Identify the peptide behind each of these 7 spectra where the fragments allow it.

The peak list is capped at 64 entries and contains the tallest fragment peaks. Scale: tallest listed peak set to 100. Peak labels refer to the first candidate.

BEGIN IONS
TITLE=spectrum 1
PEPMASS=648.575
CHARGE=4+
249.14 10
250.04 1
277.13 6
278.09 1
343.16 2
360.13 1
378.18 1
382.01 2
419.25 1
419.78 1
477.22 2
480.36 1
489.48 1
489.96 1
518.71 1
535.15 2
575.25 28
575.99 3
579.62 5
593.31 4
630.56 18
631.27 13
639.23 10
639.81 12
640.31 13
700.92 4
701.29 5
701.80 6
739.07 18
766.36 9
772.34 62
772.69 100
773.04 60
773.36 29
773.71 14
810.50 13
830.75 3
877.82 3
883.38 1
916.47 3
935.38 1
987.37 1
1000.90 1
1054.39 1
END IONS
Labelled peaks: y5 593.31 | y17^3 701.29 | y18^3 739.07 | y19^3 772.69 | b2 277.13 | b14^2 877.82 | y5-H2O 575.25 | a2 249.14
Rank 1: YLTLDQEFDRKDDDMLLHPVK
How sure: 99%
Could also be: none
Modified residues: none
Source protein: General transcription and DNA repair factor IIH subunit TFB1 (TFB1, P32776)
Measured neutral mass: 2590.271 Da
Residues whose order the peaks leave open: Y1-L2, D5-D14, M15-L16, L17-K21

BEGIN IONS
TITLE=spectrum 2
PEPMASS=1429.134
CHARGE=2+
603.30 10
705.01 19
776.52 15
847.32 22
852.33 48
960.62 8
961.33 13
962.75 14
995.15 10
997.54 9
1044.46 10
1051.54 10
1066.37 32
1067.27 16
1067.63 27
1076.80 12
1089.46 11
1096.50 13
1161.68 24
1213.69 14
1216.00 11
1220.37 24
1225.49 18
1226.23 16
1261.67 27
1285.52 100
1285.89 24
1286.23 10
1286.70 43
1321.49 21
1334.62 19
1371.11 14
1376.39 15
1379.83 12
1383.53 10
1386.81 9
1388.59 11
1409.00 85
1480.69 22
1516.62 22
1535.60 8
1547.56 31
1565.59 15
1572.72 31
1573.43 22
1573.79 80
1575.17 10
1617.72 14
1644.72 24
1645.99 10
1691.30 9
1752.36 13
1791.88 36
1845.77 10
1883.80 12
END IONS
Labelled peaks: y8 847.32 | y9 960.62 | y10 1089.46 | y12 1285.52 | y13 1386.81 | y15 1644.72 | y16 1791.88 | b6 705.01 | b7 852.33 | b9 1066.37 | b10 1213.69 | b13 1572.72 | b9 M+1 1067.27
Rank 1: (ac)-MDSTDLFDVFEETPVELPTDSNGEK
How sure: 90%
Could also be: none
Modified residues: acetylation on the N-terminus
Source protein: ATP-dependent RNA helicase DOB1 (MTR4, P47047)
Measured neutral mass: 2856.253 Da
Residues whose order the peaks leave open: M1-L6, D8-V9, P14-V15, P18-K25

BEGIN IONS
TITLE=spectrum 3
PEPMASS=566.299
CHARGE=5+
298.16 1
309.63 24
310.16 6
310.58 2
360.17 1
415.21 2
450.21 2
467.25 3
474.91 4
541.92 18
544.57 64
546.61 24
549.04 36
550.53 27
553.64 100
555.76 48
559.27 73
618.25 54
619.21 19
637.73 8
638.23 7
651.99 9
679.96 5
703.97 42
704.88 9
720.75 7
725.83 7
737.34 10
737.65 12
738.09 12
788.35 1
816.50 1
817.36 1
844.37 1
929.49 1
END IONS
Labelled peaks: y4 450.21 | y6 618.25 | y6^2 309.63 | b14^2 720.75 | b20^3 703.97 | b21^3 737.65 | y6 M+1 619.21
Rank 1: STDGDKVHTVVLSTIDKLQATPASSEK
How sure: 90%
Could also be: none
Modified residues: none
Source protein: General transcription and DNA repair factor IIH subunit TFB1 (TFB1, P32776)
Measured neutral mass: 2826.459 Da
Residues whose order the peaks leave open: S1-T14, I15-A20, P22-A23, S24-K27

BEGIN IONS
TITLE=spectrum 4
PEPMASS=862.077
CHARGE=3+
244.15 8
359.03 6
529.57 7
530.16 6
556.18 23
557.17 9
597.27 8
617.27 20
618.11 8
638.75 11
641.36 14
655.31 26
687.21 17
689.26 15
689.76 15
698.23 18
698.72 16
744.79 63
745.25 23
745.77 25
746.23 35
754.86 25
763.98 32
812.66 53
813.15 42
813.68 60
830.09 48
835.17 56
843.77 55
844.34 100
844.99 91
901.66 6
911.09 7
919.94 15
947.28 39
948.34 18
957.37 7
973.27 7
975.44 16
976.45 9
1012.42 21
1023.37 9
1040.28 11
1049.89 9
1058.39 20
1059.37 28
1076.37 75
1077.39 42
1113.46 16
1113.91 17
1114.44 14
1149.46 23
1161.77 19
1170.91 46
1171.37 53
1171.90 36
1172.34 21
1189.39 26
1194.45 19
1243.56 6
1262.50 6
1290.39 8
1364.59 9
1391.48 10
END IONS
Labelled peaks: y2 244.15 | y3 359.03 | y5 617.27 | y6 746.23 | y8 947.28 | y9 1076.37 | y10 1189.39 | y11 1290.39 | y12 1391.48 | y16^2 901.66 | y21^2 1194.45 | y22^2 1243.56 | b5 556.18 | b6 655.31 | b11^2 597.27 | b13^2 698.23 | b14^2 754.86 | b17^2 919.94 | b20^2 1113.91 | b21^2 1171.37 | y9-H2O 1058.39 | y9-NH3 1059.37 | y12-H2O^2 687.21 | b12-H2O^2 638.75 | b13-H2O^2 689.26 | b17-H2O^2 911.09 | b18-H2O^2 975.44 | b5 M+1 557.17 | y5 M+1 618.11 | y8 M+1 948.34 | y9 M+1 1077.39
Rank 1: VPDEDVKPEIATTIENSEEEDPK
How sure: 99%
Could also be: none
Modified residues: none
Source protein: Uncharacterized protein YFR016C (YFR016C, P43597)
Measured neutral mass: 2583.209 Da
Residues whose order the peaks leave open: D3-D5, P8-A11, N16-S17, P22-K23

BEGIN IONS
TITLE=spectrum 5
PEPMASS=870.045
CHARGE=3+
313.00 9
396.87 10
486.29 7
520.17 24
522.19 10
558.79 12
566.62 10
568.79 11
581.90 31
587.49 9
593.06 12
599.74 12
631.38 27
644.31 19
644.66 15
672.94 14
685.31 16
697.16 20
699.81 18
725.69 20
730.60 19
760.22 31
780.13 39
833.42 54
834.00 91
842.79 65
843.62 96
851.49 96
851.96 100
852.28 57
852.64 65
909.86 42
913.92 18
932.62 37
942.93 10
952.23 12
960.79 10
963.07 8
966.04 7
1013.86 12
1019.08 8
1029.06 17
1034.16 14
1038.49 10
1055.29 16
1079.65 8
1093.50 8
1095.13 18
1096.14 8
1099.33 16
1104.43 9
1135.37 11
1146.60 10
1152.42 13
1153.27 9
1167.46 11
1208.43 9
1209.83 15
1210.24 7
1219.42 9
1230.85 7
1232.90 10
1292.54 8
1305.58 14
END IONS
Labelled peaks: y8 851.49 | b6 644.31 | b12^2 644.66 | b16^2 843.62 | y12-H2O^2 or b11^2 587.49
Rank 1: VEEDGNVADEDDEIGVAQM(ox)ASSPSK
How sure: 60%
Could also be: something else (prob. 40%)
Measured neutral mass: 2607.113 Da

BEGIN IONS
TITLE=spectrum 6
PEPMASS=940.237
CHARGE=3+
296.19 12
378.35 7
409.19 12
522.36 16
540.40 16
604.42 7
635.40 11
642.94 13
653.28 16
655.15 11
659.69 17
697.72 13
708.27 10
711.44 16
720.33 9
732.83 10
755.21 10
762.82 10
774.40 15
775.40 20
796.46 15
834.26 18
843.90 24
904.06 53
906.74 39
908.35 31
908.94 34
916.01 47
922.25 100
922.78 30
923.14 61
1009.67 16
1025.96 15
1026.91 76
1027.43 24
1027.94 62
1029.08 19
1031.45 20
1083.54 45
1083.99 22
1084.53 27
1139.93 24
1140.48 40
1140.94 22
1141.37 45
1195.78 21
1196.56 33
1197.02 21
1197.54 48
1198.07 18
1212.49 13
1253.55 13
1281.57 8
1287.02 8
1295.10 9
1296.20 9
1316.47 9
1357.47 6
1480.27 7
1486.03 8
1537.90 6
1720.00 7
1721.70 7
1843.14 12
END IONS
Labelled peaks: y16^2 1026.91 | y17^2 1083.54 | y18^2 1140.48 | y19^2 1196.56 | y20^2 1253.55 | b5 540.40 | b11 1287.02 | b3-H2O 296.19 | b4-H2O 409.19 | b5-H2O 522.36 | a13 1486.03 | b6-H2O or b11-H2O^2 635.40 | b6 or y10^2 653.28
Rank 1: ISLIIIIPFIYNIVWQLLYSLRK
How sure: 90%
Could also be: none
Modified residues: none
Source protein: Lanosterol 14-alpha demethylase CYP51 (ERG11, P10614)
Measured neutral mass: 2817.689 Da
Residues whose order the peaks leave open: I1-L3, P8-Y11, N12-K23

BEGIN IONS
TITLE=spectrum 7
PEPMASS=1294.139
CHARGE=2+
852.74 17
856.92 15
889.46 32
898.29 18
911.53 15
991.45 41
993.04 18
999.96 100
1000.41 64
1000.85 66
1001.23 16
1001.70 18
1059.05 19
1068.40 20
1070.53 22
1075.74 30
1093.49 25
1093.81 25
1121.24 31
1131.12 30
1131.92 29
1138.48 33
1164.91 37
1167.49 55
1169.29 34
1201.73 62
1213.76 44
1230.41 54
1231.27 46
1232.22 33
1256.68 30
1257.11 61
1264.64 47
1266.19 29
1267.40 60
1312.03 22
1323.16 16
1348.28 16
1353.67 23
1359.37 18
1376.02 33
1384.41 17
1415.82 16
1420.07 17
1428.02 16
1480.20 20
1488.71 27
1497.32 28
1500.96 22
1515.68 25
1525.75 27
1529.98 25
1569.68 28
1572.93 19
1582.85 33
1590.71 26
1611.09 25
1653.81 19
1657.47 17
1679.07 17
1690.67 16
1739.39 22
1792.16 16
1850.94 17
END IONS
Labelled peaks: none
Rank 1: none found
Measured neutral mass: 2586.263 Da

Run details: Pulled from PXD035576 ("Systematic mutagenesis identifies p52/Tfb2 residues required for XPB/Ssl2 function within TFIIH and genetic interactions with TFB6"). Biological source: Saccharomyces cerevisiae. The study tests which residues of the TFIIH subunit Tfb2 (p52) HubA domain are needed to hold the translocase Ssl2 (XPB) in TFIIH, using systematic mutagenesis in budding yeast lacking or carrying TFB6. Proteins were subjected to digestion with trypsin. Acquisition instrument: Orbitrap Eclipse. MS2 resolution: low (0.5 m/z tolerance).